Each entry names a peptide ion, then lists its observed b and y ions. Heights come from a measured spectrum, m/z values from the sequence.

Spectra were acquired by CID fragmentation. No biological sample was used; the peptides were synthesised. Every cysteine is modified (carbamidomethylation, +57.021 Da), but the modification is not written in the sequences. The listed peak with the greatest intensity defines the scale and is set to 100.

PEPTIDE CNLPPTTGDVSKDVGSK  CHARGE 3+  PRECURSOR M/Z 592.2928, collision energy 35
234.14   1 [y2]
253.13   1 [y5++]
275.08   11 [b2]
291.17   1 [y3]
317.18   1 [y6++]
388.16   17 [b3]
390.23   5 [y4]
410.23   2 [y8++]
467.75   1 [y9++]
485.22   2 [b4]
496.26   2 [y10++]
505.26   3 [y5]
546.78   4 [y11++]
582.27   1 [b5]
633.36   1 [y6]
635.81   1 [b12++]
645.83   12 [y13++]
683.32   2 [b6]
693.32   4 [b13++]
694.36   100 [y14++]
720.39   2 [y7]
742.86   1 [b14++]
750.90   23 [y15++]
784.37   1 [b7]
807.92   2 [y16++]
819.46   1 [y8]
841.39   1 [b8]
934.48   1 [y9]
956.41   2 [b9]
991.51   1 [y10]
1055.48   1 [b10]
1290.65   1 [y13]

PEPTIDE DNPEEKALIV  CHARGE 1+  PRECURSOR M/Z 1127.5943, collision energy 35
327.13   1 [b3]
344.25   1 [y3]
415.29   1 [y4]
456.17   1 [b4]
543.39   2 [y5]
585.22   11 [b5]
672.43   2 [y6]
713.31   6 [b6]
784.35   24 [b7]
801.47   1 [y7]
897.43   57 [b8]
898.52   9 [y8]
1010.52   100 [b9]
1012.57   13 [y9]

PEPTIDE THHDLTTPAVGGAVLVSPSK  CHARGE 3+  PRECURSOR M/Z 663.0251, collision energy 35
234.14   3 [y2]
239.11   1 [b2]
246.10   1 [b4++]
259.15   1 [y5++]
331.20   22 [y3]
353.17   1 [b6++]
365.23   1 [y7++]
376.17   1 [b3]
403.69   1 [b7++]
418.23   48 [y4]
429.26   1 [y9++]
452.22   2 [b8++]
487.74   11 [b9++]
491.20   2 [b4]
507.30   2 [y11++]
517.30   24 [y5]
537.27   25 [b10++]
542.82   3 [y12++]
565.78   20 [b11++]
591.35   17 [y13++]
594.29   10 [b12++]
604.28   2 [b5]
629.81   19 [b13++]
630.38   42 [y6]
641.87   8 [y14++]
679.35   26 [b14++]
705.33   2 [b6]
729.45   12 [y7]
735.89   46 [b15++]
785.42   100 [b16++]
800.49   3 [y8]
806.38   8 [b7]
806.45   8 [y17++]
828.94   59 [b17++]
857.51   13 [y9]
874.98   3 [y18++]
877.47   1 [b18++]
903.43   1 [b8]
914.53   20 [y10]
920.98   2 [b19++]
943.51   1 [y19++]
974.47   2 [b9]
1013.60   3 [y11]
1073.54   2 [b10]
1084.64   1 [y12]
1130.56   1 [b11]
1181.69   1 [y13]
1187.58   1 [b12]
1258.62   1 [b13]
1282.74   1 [y14]
1357.69   1 [b14]

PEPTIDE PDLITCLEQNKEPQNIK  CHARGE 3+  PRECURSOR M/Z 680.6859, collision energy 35
213.09   8 [b2]
251.65   1 [y4++]
260.20   1 [y2]
326.17   18 [b3]
374.24   1 [y3]
428.75   1 [y7++]
439.26   7 [b4]
485.77   2 [y8++]
502.30   1 [y4]
540.30   4 [b5]
549.80   3 [y9++]
599.35   17 [y5]
614.32   4 [y10++]
656.83   1 [b11++]
670.86   6 [y11++]
700.33   2 [b6]
721.35   6 [b12++]
728.39   7 [y6]
750.88   17 [y12++]
769.88   1 [b13++]
801.40   100 [y13++]
813.42   2 [b7]
833.91   1 [b14++]
856.49   2 [y7]
857.94   57 [y14++]
890.93   1 [b15++]
914.49   64 [y15++]
942.46   2 [b8]
947.47   1 [b16++]
970.53   2 [y8]
972.00   32 [y16++]
1070.52   1 [b9]
1098.59   1 [y9]
1184.56   1 [b10]
1227.63   1 [y10]
1312.66   1 [b11]
1340.72   1 [y11]
1441.70   1 [b12]

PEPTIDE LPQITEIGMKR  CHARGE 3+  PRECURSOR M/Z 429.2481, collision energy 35
152.11   1 [y2++]
175.12   8 [y1]
211.14   8 [b2]
246.14   8 [y4++]
302.68   83 [y5++]
303.21   83 [y2]
339.20   10 [b3]
367.20   5 [y6++]
417.73   34 [y7++]
434.25   2 [y3]
452.29   3 [b4]
474.27   33 [y8++]
491.28   12 [y4]
538.30   73 [y9++]
553.33   3 [b5]
586.83   100 [y10++]
604.36   8 [y5]
682.38   17 [b6]
733.40   1 [y6]
795.46   1 [b7]
834.45   3 [y7]
852.48   1 [b8]
947.53   1 [y8]
983.52   1 [b9]

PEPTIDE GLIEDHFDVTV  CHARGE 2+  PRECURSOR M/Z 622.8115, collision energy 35
219.13   28 [y2]
284.20   2 [b3]
318.20   5 [y3]
333.17   1 [b6++]
359.18   1 [y6++]
413.24   1 [b4]
433.23   1 [y4]
464.21   1 [b8++]
481.22   1 [y8++]
513.75   6 [b9++]
528.27   2 [b5]
537.76   10 [y9++]
564.27   100 [b10++]
580.30   4 [y5]
594.30   3 [y10++]
665.33   2 [b6]
717.36   1 [y6]
812.39   2 [b7]
832.38   3 [y7]
927.42   13 [b8]
961.43   6 [y8]
1026.49   80 [b9]
1074.51   3 [y9]
1127.54   20 [b10]

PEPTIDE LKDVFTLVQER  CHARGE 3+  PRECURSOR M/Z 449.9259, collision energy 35
152.58   1 [y2++]
175.12   2 [y1]
216.61   5 [y3++]
228.64   1 [b4++]
242.19   4 [b2]
304.16   16 [y2]
322.69   1 [y5++]
357.21   1 [b3]
432.22   100 [y3]
446.75   1 [y7++]
456.28   3 [b4]
458.78   16 [b8++]
496.28   1 [y8++]
522.81   7 [b9++]
531.29   85 [y4]
553.80   1 [y9++]
587.33   3 [b10++]
603.35   12 [b5]
617.84   1 [y10++]
644.37   16 [y5]
704.40   18 [b6]
745.42   4 [y6]
817.48   18 [b7]
892.49   1 [y7]
916.55   3 [b8]

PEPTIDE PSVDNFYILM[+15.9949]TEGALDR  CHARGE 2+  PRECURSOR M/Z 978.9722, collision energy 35
284.16   1 [b3]
290.15   1 [y2]
399.19   17 [b4]
403.23   6 [y3]
454.71   1 [y8++]
474.27   4 [y4]
511.25   1 [y9++]
513.23   5 [b5]
531.29   30 [y5]
649.33   1 [y11++]
660.30   24 [b6]
660.33   24 [y6]
761.38   40 [y7]
823.36   10 [b7]
886.93   2 [y15++]
908.41   55 [y8]
930.45   2 [y16++]
936.45   17 [b8]
1021.50   100 [y9]
1049.53   14 [b9]
1134.58   58 [y10]
1196.57   10 [b10]
1297.61   81 [b11]
1297.65   81 [y11]
1426.66   12 [b12]
1444.71   19 [y12]
1483.68   2 [b13]
1554.71   6 [b14]
1558.76   23 [y13]
1667.80   5 [b15]
1673.78   11 [y14]
1772.85   2 [y15]
1782.83   9 [b16]
1859.88   1 [y16]

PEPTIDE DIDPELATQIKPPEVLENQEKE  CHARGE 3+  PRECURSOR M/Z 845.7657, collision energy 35
267.13   1 [y4++]
276.16   1 [y2]
324.15   1 [y5++]
344.15   5 [b3]
405.20   1 [y3]
441.20   1 [b4]
445.22   1 [y7++]
494.75   1 [y8++]
533.26   1 [y4]
559.27   1 [y9++]
570.24   2 [b5]
607.80   1 [y10++]
647.30   3 [y5]
656.33   32 [y11++]
661.35   1 [b12++]
683.32   6 [b6]
709.88   1 [b13++]
720.37   20 [y12++]
754.36   8 [b7]
774.40   2 [b14++]
776.34   4 [y6]
776.91   14 [y13++]
823.94   4 [b15++]
855.41   2 [b8]
880.48   1 [b16++]
889.43   4 [y7]
891.47   17 [y15++]
926.99   21 [y16++]
945.00   2 [b17++]
983.47   11 [b9]
983.53   11 [y17++]
988.49   2 [y8]
1048.05   2 [y18++]
1066.05   1 [b19++]
1096.55   100 [b10]
1096.58   100 [y19++]
1117.54   1 [y9]
1130.57   4 [b20++]
1154.09   88 [y20++]
1194.62   4 [b21++]
1210.63   1 [y21++]
1214.59   1 [y10]
1224.65   5 [b11]
1311.64   4 [y11]
1321.70   1 [b12]
1418.75   1 [b13]
1439.74   1 [y12]
1547.80   1 [b14]
1552.82   1 [y13]
1646.86   1 [b15]
1680.88   1 [y14]
1759.95   1 [b16]